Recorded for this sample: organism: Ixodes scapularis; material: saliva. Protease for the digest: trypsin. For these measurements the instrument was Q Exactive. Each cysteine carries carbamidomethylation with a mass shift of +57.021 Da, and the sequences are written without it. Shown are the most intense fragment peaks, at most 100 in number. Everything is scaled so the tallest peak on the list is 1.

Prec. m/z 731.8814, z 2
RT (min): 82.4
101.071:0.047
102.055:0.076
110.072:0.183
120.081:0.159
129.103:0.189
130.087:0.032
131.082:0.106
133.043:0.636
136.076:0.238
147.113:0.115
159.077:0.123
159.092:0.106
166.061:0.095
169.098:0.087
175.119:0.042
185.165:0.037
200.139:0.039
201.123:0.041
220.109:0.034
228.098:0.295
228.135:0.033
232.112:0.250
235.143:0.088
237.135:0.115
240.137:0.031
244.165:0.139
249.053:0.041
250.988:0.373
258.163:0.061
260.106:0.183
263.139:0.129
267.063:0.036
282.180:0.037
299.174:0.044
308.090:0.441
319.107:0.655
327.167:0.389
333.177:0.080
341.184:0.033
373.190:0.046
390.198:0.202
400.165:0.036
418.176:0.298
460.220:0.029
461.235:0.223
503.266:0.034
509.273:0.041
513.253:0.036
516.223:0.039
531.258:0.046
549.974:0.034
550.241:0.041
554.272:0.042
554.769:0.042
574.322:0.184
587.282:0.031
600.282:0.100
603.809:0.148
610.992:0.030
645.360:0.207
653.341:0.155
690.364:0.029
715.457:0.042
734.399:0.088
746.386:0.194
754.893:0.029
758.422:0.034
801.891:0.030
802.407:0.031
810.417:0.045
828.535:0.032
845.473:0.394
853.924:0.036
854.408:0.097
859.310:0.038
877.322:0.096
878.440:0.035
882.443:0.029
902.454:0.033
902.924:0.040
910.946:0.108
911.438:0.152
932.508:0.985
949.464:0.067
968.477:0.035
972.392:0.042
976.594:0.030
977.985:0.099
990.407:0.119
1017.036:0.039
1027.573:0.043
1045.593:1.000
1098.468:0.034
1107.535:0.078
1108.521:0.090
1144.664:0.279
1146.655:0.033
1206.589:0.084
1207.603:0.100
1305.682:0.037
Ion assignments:
immonium E 102.06
y1-H2O 129.10
y1-NH3 130.09
a2 131.08
immonium C(cam) 133.04
y1 147.11
b2 159.08
int(LS) 201.12
int(CV-CO) 232.11
int(CV) 260.11
int(LAGG) 299.17
b3 319.11
y3 333.18
int(CVL) 373.19
y4 390.20
b4-H2O 400.17
b4 418.18
int(CVLS) 460.22
y5 461.24
a5 503.27
b5-H2O 513.25
b5 531.26
y6 574.32
b6-H2O 600.28
y7 645.36
y9 845.47
y10 932.51
y11-H2O 1027.57
y11 1045.59
y12 1144.66
Best match: SACVLSLSALAGGEK 99%
Formula: C61H107N17O22S
Explained intensity: 53%
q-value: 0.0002
Species: Ixodes scapularis
Observed mass: 1461.748 Da
Order taken from the database: S1-A2, L7-S8, G13-E14